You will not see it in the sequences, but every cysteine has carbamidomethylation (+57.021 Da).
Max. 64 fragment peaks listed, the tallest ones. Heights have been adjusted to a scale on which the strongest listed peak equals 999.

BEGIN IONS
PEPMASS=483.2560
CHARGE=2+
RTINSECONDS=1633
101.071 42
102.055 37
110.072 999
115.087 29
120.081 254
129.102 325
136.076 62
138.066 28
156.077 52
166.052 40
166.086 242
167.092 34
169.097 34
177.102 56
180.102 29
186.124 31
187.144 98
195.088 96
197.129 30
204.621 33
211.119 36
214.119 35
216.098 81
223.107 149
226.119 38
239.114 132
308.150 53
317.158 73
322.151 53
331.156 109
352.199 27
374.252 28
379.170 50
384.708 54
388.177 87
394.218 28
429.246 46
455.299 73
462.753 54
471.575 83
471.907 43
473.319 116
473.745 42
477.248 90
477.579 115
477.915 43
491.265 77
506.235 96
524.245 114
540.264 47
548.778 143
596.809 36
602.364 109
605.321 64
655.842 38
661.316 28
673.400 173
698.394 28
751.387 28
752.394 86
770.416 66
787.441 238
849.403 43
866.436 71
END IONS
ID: VNKSVSQGF
Match probability: 99%
Chemical formula: C42H68N12O14 | Monoisotopic mass: 964.4978 Da | Bond coverage: 5 of 8 | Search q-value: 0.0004 | Protein: Septin-6 (SEPTIN6, Q14141) | Residues: 33-41 | Taxon: Homo sapiens | Observed mass: 964.497 Da
Assigned peaks:
| m/z | ion |
|---|---|
| 101.071 | Q immonium |
| 120.081 | F immonium |
| 166.086 | y1 |
| 186.124 | a2 |
| 214.119 | b2 |
| 223.107 | y2 |
| 429.246 | b4 |
| 752.394 | y7 |
| 849.403 | y8-NH3 |
| 866.436 | y8 |

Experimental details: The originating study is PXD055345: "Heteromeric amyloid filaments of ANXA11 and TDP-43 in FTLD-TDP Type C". Organism of origin: Homo sapiens. The sample: material: prefrontal cortex, sarkosyl-insoluble filament extract; clinical group: FTLD-TDP type C; extract: sarkosyl-insoluble, chymotrypsin digest; fraction: 3. Proteolysis was carried out with chymotrypsin. Instrument = Q Exactive Plus; fragmentation = HCD.